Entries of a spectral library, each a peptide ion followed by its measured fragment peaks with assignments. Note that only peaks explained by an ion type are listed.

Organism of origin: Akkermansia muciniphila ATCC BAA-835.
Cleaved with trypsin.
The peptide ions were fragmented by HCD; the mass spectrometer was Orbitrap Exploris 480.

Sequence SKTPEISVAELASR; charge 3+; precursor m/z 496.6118
102.055 5 immonium E
159.113 13 internal-SV-CO
171.113 5 internal-VA
173.092 5 internal-AE-CO
173.128 45 internal-IS-CO
175.119 13 y1
187.107 6 internal-SV
201.087 10 internal-AE
201.123 10 internal-IS
216.135 8 b2
227.103 8 internal-PE
262.150 11 y2
314.173 4 internal-AEL
317.183 6 b3
328.152 4 internal-TPE
333.188 38 y3
340.188 8 internal-PEI
363.196 7 b7-H2O^2
446.272 55 y4
525.265 6 b5-H2O
543.279 19 b5
557.305 8 y5-H2O
575.314 61 y5
628.344 5 y6-H2O
638.349 10 b6-H2O
646.351 100 y6
656.360 8 b6
725.383 25 b7-H2O
743.391 18 b7
745.421 20 y7
824.454 5 b8-H2O
832.453 16 y8
842.460 8 b8
1042.540 7 b10
Conf.: probable

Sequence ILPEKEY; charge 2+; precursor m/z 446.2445
102.055 5 immonium E
136.076 15 immonium Y
182.081 3 y1
199.107 7 internal-PE-CO
199.180 98 a2
227.102 20 internal-PE
227.175 26 b2
240.134 17 internal-EK-H2O
258.145 7 internal-EK
293.113 4 y2-H2O
333.160 76 y5^2
355.198 24 internal-PEK
387.189 5 internal-EKE
439.218 36 y3
484.240 52 internal-PEKE
550.249 3 y4-H2O
647.305 6 y5-H2O
665.313 100 y5
778.396 7 y6
Conf.: secure

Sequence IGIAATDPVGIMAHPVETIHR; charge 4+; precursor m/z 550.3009
104.053 4 immonium M
110.071 20 immonium H
115.086 4 internal-AA-CO
143.082 5 internal-AA
143.118 13 a2
169.133 16 internal-PV-CO
171.112 12 b2
175.119 11 y1
197.129 8 internal-PV
209.103 5 internal-AH
242.151 8 internal-GIA
284.197 6 b3
302.153 6 internal-GIM
313.187 8 internal-GIAA
340.143 8 internal-MAH
355.234 5 b4
359.155 5 internal-AATD
426.236 9 y7^2
485.762 4 y8-H2O^2
494.769 14 y8^2
509.311 5 b6-H2O
519.617 16 y14^3
526.309 7 y4
530.285 8 y9^2
569.313 4 internal-PVGIMA
595.806 19 y10^2
624.334 9 b7-H2O
642.345 36 b7
652.346 7 y11^2
655.352 7 y5
680.861 90 y12^2
730.395 17 y13^2
739.398 5 b8
754.418 4 y6
778.921 29 y14^2
834.453 8 y7-NH3
836.434 4 y15^2
851.473 100 y7
886.965 5 y16^2
988.531 15 y8
1059.572 8 y9
Conf.: secure

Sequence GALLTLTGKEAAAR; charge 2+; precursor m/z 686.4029
175.119 22 y1
242.150 60 b3
355.234 11 b4
438.270 19 b5-H2O
456.281 17 b5
509.288 26 y10^2
517.272 12 y5
565.825 33 y11^2
645.367 10 y6
677.389 26 precursor-H2O^2
702.389 53 y7
803.437 90 y8
916.522 57 y9
1017.569 100 y10
1130.644 26 y11
Conf.: secure